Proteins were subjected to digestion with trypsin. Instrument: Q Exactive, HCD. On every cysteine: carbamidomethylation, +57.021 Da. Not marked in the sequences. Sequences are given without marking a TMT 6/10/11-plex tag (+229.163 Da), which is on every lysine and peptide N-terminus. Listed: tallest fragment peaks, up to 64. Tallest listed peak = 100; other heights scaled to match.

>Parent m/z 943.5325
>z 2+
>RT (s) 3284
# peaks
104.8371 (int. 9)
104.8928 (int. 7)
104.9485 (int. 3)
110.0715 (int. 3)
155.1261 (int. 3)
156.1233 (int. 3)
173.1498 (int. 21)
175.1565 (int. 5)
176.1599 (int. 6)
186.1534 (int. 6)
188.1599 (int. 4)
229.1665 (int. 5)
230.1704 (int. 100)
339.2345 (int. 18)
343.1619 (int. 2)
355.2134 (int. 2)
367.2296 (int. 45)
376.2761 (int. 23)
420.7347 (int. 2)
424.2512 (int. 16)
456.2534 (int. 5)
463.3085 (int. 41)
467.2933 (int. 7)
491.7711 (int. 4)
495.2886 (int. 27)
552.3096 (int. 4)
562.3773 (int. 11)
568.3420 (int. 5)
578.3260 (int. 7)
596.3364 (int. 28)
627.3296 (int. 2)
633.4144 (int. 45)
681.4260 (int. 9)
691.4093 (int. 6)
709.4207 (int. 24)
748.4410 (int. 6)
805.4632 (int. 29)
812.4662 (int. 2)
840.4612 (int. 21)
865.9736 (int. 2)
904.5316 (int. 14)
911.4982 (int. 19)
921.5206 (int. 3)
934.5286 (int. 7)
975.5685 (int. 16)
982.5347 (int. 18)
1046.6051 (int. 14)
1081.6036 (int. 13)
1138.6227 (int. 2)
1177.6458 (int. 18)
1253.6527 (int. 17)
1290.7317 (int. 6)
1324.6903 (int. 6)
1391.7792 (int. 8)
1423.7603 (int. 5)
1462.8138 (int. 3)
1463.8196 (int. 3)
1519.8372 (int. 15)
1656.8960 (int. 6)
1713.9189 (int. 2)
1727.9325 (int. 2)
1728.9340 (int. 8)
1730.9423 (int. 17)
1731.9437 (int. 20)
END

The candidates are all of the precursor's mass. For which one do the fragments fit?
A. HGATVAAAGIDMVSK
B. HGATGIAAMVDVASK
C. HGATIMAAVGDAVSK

Choose C, HGATIMAAVGDAVSK. How many b and y ions does each candidate match? 14 for A, 16 for B and 30 for C.

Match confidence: 99%
Peaks accounted for: 110.07: immonium H; 230.17: tag ion; 339.23: a1; 343.16: internal AVGD; 367.23: b1; 376.28: y1; 424.25: b2; 456.25: b7++; 463.31: y2; 467.29: a3; 491.77: b8++; 495.29: b3; 562.38: y3; 568.34: a4; 578.33: b4-H2O; 596.34: b4; 627.33: b11++; 633.41: y4; 681.43: a5; 691.41: b5-H2O; 709.42: b5; 748.44: y5; 805.46: y6; 812.47: a6; 840.46: b6; 904.53: y7; 911.50: b7; 934.53: precursor-H2O++; 975.57: y8; 982.53: b8; 1046.61: y9; 1081.60: b9; 1138.62: b10; 1177.65: y10; 1253.65: b11; 1290.73: y11; 1324.69: b12; 1391.78: y12; 1423.76: b13; 1462.81: y13; 1463.82: y13 isotope; 1519.84: y14